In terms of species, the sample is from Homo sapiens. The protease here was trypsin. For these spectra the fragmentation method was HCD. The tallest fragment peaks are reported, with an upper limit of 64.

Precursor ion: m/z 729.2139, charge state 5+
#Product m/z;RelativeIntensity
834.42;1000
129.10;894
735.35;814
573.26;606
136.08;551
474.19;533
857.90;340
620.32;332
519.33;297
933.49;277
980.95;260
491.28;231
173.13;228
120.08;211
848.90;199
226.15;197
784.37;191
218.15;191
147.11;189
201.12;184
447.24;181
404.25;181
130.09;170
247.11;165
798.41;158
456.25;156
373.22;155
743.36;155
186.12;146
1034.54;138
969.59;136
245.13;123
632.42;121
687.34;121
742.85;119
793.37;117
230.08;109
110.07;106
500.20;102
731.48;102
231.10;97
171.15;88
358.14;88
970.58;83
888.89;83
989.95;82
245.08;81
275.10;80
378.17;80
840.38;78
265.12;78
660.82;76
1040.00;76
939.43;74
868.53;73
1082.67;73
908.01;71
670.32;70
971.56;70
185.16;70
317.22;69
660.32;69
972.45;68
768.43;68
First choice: SRDDVPKLVTEFLAKKFDLDQLITHVLPFKK isolated at M+1
Estimated probability: 0.90
Share of listed intensity explained: 36%; Protein: All-trans-retinol dehydrogenase [NAD(+)] ADH7 (ADH7, P40394); Organism: Homo sapiens; Neutral mass: 3641.033 Da (M+1 peak)
Assigned peaks: 147.11 y1, 519.33 y4, 632.42 y5, 731.48 y6, 868.53 y7, 969.59 y8, 1082.67 y9, 971.56 y16²⁺, 474.19 b4, 573.26 b5, 670.32 b6, 798.41 b7, 456.25 b8²⁺, 129.10 y1-H2O, 130.09 y1-NH3, 447.24 b8-H2O²⁺, 373.22 int(PFK), 378.17 int(TEF), 110.07 imm. H, 120.08 imm. F
Another precursor seems to contribute: GKPVHHFMNTSTFTEYTVVDESSVAK (4+), giving 186.12 b2, 218.15 y2, 317.22 y3, 404.25 y4, 491.28 y5, 620.32 y6, 735.35 y7, 834.42 y8, 1034.54 y10